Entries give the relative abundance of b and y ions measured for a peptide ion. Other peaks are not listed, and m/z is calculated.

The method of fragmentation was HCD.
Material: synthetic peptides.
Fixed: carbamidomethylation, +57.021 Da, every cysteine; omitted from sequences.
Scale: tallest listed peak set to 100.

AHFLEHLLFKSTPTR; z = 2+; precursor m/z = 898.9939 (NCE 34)
175.119 10 y1
209.103 100 b2
276.167 2 y2
356.172 94 b3
373.219 13 y3
469.256 17 b4
474.267 7 y4
475.277 2 y8++
531.819 1 y9++
561.299 20 y5
598.298 23 b5
600.348 7 y10++
664.870 3 y11++
689.394 17 y6
721.412 3 y12++
735.357 16 b6
794.946 22 y13++
836.462 33 y7
848.441 14 b7
863.475 10 y14++
949.547 50 y8
961.525 8 b8
1062.631 39 y9
1108.594 3 b9
1199.690 51 y10
1236.689 1 b10
1328.732 33 y11
1424.769 2 b12
1441.816 25 y12
1588.885 17 y13

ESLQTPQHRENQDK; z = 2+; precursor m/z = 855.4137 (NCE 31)
217.082 6 b2
262.140 12 y2
330.166 12 b3
458.225 6 b4
504.241 12 y4
559.272 12 b5
576.281 31 y9++
626.805 25 y10++
690.834 12 y11++
724.847 6 b12++
747.376 19 y12++
782.361 75 b13++
789.385 12 y6
790.892 19 y13++
926.444 19 y7
1151.555 100 y9
1252.603 25 y10

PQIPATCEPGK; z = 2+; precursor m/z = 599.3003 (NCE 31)
147.113 3 y1
204.134 1 y2
226.119 100 b2
301.187 15 y3
339.203 27 b3
430.203 5 y8++
590.260 3 y5
691.308 5 y6
762.345 4 y7
859.398 95 y8
897.413 2 b8
972.482 20 y9
1100.541 2 y10

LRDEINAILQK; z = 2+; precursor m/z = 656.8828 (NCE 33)
147.113 37 y1
270.192 3 b2
275.171 24 y2
371.198 9 b6++
385.219 4 b3
388.255 31 y3
406.717 17 b7++
463.259 4 b8++
501.340 4 y4
514.262 9 b4
627.346 6 b5
741.389 26 b6
812.426 100 b7
925.510 97 b8
1038.594 66 b9
1043.573 6 y9
1166.653 26 b10

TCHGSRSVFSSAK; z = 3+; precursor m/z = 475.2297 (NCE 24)
147.113 8 y1
262.086 17 b2
399.145 4 b3
513.272 29 y10++
581.802 100 y11++
603.770 4 b11++
639.288 8 b12++
661.817 8 y12++

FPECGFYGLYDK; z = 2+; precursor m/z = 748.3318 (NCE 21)
147.113 7 y1
245.128 10 b2
262.140 11 y2
374.171 13 b3
425.203 11 y3
534.202 7 b4
591.223 1 b5
595.309 9 y5
626.271 8 y10++
674.798 100 y11++
738.292 6 b6
758.372 11 y6
901.355 5 b7
905.440 4 y7
958.376 1 b8
962.462 16 y8
1071.460 9 b9
1122.492 16 y9
1234.524 7 b10
1251.535 21 y10
1349.551 9 b11

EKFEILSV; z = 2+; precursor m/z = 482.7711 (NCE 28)
118.086 32 y1
205.118 100 y2
258.145 5 b2
318.202 5 y3
405.213 4 b3
534.256 8 b4
647.340 21 b5
760.424 15 b6
847.456 8 b7

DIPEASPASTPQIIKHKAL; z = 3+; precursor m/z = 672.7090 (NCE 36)
132.102 8 y1
203.139 7 y2
229.118 18 b2
331.234 32 y3
411.782 5 y7++
468.293 42 y4
524.337 66 y9++
574.861 13 y10++
596.388 33 y5
618.377 15 y11++
653.896 6 y12++
702.422 100 y13++
709.472 23 y6
745.938 41 y14++
781.457 48 y15++
822.556 19 y7
845.978 23 y16++
894.504 33 y17++
950.615 5 y8
1047.667 57 y9
1148.715 8 y10
1235.747 11 y11
1403.837 7 y13

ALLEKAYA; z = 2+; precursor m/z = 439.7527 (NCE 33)
185.128 100 b2
253.118 23 y2
298.213 9 b3
324.155 4 y3
347.692 8 y6++
427.255 5 b4
452.250 83 y4
555.350 9 b5
581.293 70 y5
626.387 16 b6
694.377 61 y6
789.451 2 b7
807.461 3 y7

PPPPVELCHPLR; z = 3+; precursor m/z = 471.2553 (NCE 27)
175.119 4 y1
193.132 2 y3++
195.113 9 b2
261.661 4 y4++
385.256 23 y3
398.218 3 y6++
462.740 1 y7++
488.287 1 b5
512.274 1 y8++
514.255 3 b9++
522.315 9 y4
560.800 29 y9++
609.327 100 y10++
617.329 5 b6
657.853 29 y11++
682.345 6 y5
730.413 3 b7
795.429 3 y6
890.444 5 b8
924.472 4 y7
1023.540 1 y8
1120.593 5 y9

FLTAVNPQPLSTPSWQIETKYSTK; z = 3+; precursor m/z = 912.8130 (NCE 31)
147.113 12 y1
248.160 12 y2
261.160 70 b2
335.193 30 y3
362.207 48 b3
433.245 35 b4
498.256 27 y4
532.313 19 b5
626.351 17 y5
646.356 15 b6
727.398 36 y6
734.378 30 y12++
784.901 5 y13++
828.417 11 y14++
856.441 38 y7
871.467 9 b8
884.959 7 y15++
933.486 100 y16++
969.525 31 y8
1046.042 33 y18++
1097.584 15 y9
1103.063 7 y19++
1283.663 10 y10
1467.748 60 y12
1568.796 14 y13
1655.828 15 y14
1865.964 28 y16

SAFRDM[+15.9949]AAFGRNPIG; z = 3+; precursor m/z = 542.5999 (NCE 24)
159.076 6 b2
286.176 2 y3
362.658 5 b6++
380.709 3 y7++
398.176 15 b7++
433.695 12 b8++
507.229 2 b9++
613.342 12 y6
660.828 1 y12++
670.812 100 b12++
719.338 2 b13++
724.308 2 b6
734.362 16 y13++
760.410 23 y7
795.345 8 b7
831.447 3 y8
866.383 7 b8

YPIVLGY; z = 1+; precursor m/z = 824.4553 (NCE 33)
182.081 5 y1
239.103 11 y2
261.123 76 b2
352.187 7 y3
374.207 100 b3
451.255 4 y4
473.276 90 b4
586.360 17 b5
643.381 8 b6
661.392 12 y6